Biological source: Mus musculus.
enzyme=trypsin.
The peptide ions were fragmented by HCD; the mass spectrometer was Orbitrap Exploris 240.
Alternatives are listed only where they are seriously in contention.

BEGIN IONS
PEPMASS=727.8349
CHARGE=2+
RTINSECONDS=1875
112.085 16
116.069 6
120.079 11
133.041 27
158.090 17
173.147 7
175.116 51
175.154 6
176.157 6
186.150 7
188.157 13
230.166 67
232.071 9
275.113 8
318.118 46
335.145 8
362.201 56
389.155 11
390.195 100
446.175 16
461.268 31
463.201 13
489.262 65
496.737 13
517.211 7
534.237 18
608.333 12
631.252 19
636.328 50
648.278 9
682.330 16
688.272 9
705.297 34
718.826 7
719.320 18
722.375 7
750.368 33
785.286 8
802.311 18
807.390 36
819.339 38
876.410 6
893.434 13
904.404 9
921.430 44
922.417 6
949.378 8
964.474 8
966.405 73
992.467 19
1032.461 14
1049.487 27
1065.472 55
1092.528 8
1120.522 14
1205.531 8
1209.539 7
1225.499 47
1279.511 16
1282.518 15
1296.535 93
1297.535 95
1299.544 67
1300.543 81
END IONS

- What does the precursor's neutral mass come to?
  From (m/z − 1.00728) × 2 we get 1453.655 Da.

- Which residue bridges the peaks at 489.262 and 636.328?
  Gap of 147.066 observed, consistent with residue mass 147.068 for phenylalanine (F).

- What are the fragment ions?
  y1 175.116 | y2 335.145 | y4 463.201 | y5 534.237 | y6 648.278 | y7 705.297 | y8 819.339 | y9 966.405 | y10 1065.472 | b1 390.195 | b2 489.262 | b3 636.328 | b4 750.368 | b5 807.390 | b6 921.430 | b7 992.467 | b8 1049.487 | b9 1120.522 | y1-17 158.090 | y2-17 318.118 | y3-17 389.155 | y4-17 446.175 | y5-17 517.211 | y6-17 631.252 | y7-17 688.272 | y8-17 802.311 | y9-17 949.378 | b6-17 904.404 | b8-17 1032.461 | a1 362.201 | a2 461.268 | a3 608.333 | a4 722.375 | a6 893.434 | a7 964.474 | a9 1092.528 | p-18^2 718.826 | p-17^2 719.320 | internal AC[Carbamidomethyl] 232.071 | imm R-17 112.085 | imm F 120.079 | imm C(cam) 133.041 | whole tag 230.166

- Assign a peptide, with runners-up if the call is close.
    [TMT6plex]-C[Carbamidomethyl]VFNGNAGAC[Carbamidomethyl]R: 0.99

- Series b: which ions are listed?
  b1, b2, b3, b4, b5, b6, b7, b8 and b9.

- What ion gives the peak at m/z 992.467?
  m/z 992.467 is identified as b7, representing the first 7 residues (CVFNGNA), charge 1+.

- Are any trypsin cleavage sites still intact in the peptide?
  Missed sites: 0.